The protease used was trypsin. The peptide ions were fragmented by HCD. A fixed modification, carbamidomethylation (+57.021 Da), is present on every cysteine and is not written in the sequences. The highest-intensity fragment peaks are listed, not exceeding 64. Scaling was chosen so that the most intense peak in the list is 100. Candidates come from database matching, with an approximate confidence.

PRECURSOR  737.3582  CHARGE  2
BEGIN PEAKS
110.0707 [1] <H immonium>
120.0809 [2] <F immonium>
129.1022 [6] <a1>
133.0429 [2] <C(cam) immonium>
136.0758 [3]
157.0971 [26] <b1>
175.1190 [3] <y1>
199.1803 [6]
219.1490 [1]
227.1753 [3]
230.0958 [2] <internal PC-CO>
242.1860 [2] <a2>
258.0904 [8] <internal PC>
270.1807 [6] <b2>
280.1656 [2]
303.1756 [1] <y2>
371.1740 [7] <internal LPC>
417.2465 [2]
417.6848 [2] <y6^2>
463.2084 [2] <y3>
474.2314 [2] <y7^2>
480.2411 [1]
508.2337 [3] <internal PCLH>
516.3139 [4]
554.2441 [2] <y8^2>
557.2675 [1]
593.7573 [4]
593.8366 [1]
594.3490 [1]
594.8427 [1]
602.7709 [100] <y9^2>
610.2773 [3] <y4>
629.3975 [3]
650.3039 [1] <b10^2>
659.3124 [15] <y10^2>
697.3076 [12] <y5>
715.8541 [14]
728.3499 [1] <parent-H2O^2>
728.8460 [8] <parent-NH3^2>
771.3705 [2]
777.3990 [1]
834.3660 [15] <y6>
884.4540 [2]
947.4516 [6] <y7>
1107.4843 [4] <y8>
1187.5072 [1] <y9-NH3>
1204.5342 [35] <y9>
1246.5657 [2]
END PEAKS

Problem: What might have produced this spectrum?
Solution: [Carbamyl]-LLPCLHSFCQR (0.99)

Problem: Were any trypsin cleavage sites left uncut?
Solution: There are none.

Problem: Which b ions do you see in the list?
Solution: b1, b2 and b10.